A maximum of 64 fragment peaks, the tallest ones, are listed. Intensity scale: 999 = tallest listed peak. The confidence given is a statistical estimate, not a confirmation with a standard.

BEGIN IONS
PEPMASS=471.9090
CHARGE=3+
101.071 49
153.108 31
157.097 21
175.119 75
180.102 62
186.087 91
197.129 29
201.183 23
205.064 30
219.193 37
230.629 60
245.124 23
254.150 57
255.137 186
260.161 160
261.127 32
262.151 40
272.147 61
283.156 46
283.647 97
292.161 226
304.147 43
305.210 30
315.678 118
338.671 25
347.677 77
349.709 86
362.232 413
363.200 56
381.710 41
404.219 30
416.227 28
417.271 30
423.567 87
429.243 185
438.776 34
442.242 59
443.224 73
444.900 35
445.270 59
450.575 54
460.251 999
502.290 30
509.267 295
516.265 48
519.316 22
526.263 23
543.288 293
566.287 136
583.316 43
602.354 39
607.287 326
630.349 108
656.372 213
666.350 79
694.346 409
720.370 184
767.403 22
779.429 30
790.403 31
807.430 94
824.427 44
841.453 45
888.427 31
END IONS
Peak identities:
* 101.071 = imm Q
* 175.119 = y_1
* 186.087 = internal GQ
* 205.064 = internal M(ox)G
* 230.629 = y_4^2
* 245.124 = y_2-NH3
* 261.127 = internal IM(ox)
* 262.151 = y_2
* 272.147 = y_5-CH4SO^2
* 304.147 = y_5^2
* 305.210 = tag ion
* 362.232 = b_1
* 363.200 = y_3
* 442.242 = y_4-H2O
* 443.224 = y_4-NH3
* 445.270 = b_2-CH4SO
* 450.575 = precursor-CH4SO^3
* 460.251 = y_4
* 502.290 = b_3-CH4SO
* 509.267 = b_2
* 543.288 = y_5-CH4SO
* 566.287 = b_3
* 607.287 = y_5
* 630.349 = b_4-CH4SO
* 656.372 = y_6-CH4SO
* 666.350 = a_4
* 694.346 = b_4
* 720.370 = y_6
* 790.403 = b_5-NH3
* 807.430 = b_5
* 841.453 = y_8-CH4SO
* 888.427 = y_8-NH3
Rank 1: (itraq8)-GM(ox)GQIM(ox)PTSR (0.99)
Mods: an iTRAQ 8-plex tag on the N-terminus, oxidation on M2 and oxidation on M6
Molecular formula: C50[13C]7H100N17[15N]O19S2
Theoretical neutral mass: 1412.7059 Da
Precursor error: -0.5 ppm
Matched intensity: 69%
Protein's organism: Phaeodactylum tricornutum
Precursor neutral mass: 1412.705 Da
Residues whose order the peaks leave open: none

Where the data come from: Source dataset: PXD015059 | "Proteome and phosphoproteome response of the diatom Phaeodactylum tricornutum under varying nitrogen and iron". Source organism: Phaeodactylum tricornutum. Sample conditions: material: cells. The digestion used trypsin. Instrument for these spectra: LTQ Orbitrap Velos.